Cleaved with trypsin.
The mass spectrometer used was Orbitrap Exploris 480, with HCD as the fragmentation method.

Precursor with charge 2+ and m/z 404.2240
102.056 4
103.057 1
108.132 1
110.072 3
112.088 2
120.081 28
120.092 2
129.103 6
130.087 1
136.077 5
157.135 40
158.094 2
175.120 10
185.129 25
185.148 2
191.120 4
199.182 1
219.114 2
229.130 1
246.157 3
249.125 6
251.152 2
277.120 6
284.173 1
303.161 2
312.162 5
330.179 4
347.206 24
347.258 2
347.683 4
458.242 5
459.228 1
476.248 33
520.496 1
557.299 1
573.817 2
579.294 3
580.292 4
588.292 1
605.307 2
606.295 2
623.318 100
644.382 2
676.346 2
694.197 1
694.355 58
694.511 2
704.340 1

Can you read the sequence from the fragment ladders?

The precursor at m/z 404.2240 with charge 2+ has a neutral mass of 806.433 Da.

From the C-terminus, the y series, with water plus one proton (19.018) as its origin:
y1 175.120: +156.102 = R
y2 246.157: +71.037 = A
y3 347.206: +101.049 = T
y4 476.248: +129.042 = E
y5 623.318: +147.070 = F
y6 694.355: +71.037 = A
Whole peptide (MH+) minus the last y ion: 113.09 = L/I

The matching peptide is LAFETAR; 806.429 Da is its calculated mass. The steps do not tell L from I, so the letters chosen there are not shown by the ladders.

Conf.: 99%
Matched peaks:
- 623.318: y5+
- 694.355: y6+
- 157.135: a2+
- 476.248: y4+
- 120.081: imm(F)
- 185.129: b2+
- 347.206: y3+
- 175.120: y1+
- 277.120: internal FE
- 249.125: internal FE-CO
- 458.242: y4-H2O+
- 312.162: y5++
- 347.683: y6++
- 191.120: internal AF-CO
- 102.056: imm(E)
- 330.179: y3-NH3+
- 246.157: y2+
- 605.307: y5-H2O+
- 219.114: internal AF
- 606.295: y5-NH3+
- 303.161: y5-H2O++
- 676.346: y6-H2O+
- 158.094: y1-NH3+
- 112.088: imm(R-NH3)
- 229.130: y2-NH3+